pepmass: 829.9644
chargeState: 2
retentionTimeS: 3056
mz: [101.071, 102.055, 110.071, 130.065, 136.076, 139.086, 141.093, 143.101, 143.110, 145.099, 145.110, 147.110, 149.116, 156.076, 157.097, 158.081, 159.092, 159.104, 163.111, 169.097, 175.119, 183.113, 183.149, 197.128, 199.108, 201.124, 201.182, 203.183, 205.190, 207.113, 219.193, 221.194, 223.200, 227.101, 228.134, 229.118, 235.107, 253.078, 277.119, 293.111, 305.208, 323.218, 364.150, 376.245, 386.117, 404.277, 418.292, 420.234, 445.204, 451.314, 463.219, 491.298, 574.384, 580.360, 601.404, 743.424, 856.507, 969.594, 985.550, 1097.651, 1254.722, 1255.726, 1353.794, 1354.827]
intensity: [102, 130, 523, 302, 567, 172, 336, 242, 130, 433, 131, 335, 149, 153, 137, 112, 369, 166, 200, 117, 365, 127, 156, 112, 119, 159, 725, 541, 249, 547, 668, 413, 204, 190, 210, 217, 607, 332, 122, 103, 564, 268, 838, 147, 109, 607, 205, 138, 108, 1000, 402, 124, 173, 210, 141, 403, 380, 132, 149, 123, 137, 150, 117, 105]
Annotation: 451.314 y1 | 580.360 y2 | 743.424 y3 | 856.507 y4 | 969.594 y5 | 1097.651 y6 | 235.107 b2 | 364.150 b3 | 463.219 b4 | 445.204 b4-H2O | 207.113 a2 | 101.071 Imm-Q | 102.055 Imm-E | 136.076 Imm-Y
Match: SFEVVQIIYEK[iTRAQ8plex] [0.99]
Cleavages seen: 9 of 10
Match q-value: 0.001
Measured neutral mass: 1657.914 Da

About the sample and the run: Sample from Penaeus vannamei. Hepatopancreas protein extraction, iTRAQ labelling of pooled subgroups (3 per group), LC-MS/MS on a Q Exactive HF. Recorded for this sample: material: hepatopancreas; treatment: white spot syndrome virus infection; time: 12 h post infection. Protease for the digest: trypsin. Run on Q Exactive HF.